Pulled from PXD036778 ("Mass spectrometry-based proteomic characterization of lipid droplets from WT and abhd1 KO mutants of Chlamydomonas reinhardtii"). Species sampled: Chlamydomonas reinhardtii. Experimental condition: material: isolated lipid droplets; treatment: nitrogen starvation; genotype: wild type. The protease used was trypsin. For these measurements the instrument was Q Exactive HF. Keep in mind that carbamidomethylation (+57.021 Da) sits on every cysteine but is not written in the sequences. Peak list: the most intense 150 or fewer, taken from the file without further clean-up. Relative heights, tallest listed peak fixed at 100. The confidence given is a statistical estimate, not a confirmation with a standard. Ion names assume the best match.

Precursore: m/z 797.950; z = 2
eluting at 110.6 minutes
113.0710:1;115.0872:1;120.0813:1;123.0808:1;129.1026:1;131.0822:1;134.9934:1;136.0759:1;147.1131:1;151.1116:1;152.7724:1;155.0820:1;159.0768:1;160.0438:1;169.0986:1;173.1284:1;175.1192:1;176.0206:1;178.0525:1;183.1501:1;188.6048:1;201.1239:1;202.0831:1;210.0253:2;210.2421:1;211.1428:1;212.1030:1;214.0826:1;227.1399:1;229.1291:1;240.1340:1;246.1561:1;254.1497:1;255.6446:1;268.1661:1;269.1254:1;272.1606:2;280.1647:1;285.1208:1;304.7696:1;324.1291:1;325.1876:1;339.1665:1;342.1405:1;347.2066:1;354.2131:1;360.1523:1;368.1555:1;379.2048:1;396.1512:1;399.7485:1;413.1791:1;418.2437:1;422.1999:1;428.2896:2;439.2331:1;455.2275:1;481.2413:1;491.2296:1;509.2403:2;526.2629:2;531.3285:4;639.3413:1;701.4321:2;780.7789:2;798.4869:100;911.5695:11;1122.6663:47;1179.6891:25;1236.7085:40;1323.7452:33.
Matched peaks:
* 131.0822 = a2
* 155.0820 = int GP
* 159.0768 = b2
* 169.0986 = int PA
* 173.1284 = int LS-CO
* 175.1192 = y1
* 183.1501 = int LP-CO
* 201.1239 = int LS
* 202.0831 = int SGG
* 211.1428 = int LP
* 212.1030 = int PN
* 229.1291 = y2-NH3
* 246.1561 = y2
* 254.1497 = b3-H2O
* 268.1661 = int PAV
* 269.1254 = int GPN
* 272.1606 = b3
* 325.1876 = int PNL
* 347.2066 = y3
* 399.7485 = y8++
* 418.2437 = y4
* 455.2275 = b6-H2O
* 531.3285 = y5
* 701.4321 = y7
* 911.5695 = y9
* 1122.6663 = y11
* 1179.6891 = y12
* 1236.7085 = y13
* 1323.7452 = y14
Possible sequences:
1) SALSGGPNLPAVLATAR - 0.99
Matched intensity: 59%; Stretches of unproven order: S1-A2, P7-N8, A11-V12